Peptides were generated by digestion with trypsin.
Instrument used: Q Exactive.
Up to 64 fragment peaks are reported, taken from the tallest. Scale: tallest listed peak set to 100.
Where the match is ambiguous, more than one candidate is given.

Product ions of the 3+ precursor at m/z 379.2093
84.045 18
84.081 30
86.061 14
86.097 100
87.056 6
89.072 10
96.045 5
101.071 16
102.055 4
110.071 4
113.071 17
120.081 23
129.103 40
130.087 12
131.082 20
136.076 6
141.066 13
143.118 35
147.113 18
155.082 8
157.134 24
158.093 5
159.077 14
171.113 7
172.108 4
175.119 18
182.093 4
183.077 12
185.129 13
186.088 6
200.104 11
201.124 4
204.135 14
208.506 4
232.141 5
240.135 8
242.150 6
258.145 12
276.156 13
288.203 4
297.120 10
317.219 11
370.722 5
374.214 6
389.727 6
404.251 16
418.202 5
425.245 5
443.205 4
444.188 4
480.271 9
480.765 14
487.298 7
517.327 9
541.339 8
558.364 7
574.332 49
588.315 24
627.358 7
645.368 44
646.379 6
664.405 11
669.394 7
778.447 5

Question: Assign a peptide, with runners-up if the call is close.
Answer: GTQANFIKEK
ID confidence: 99%

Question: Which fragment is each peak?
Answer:
86.097,imm(L/I)
129.103,y1-H2O
84.081,imm(K-NH3)
120.081,imm(F)
131.082,a2
147.113,y1
84.045,imm(E-H2O)
101.071,imm(Q)
404.251,y3
480.765,y8-NH3 2+
159.077,b2
141.066,b2-H2O
276.156,y2
130.087,y1-NH3
258.145,y2-H2O
664.405,y5
480.271,y8-H2O 2+
87.056,imm(N)
389.727,y6 2+
778.447,y6
425.245,y7 2+
102.055,imm(E)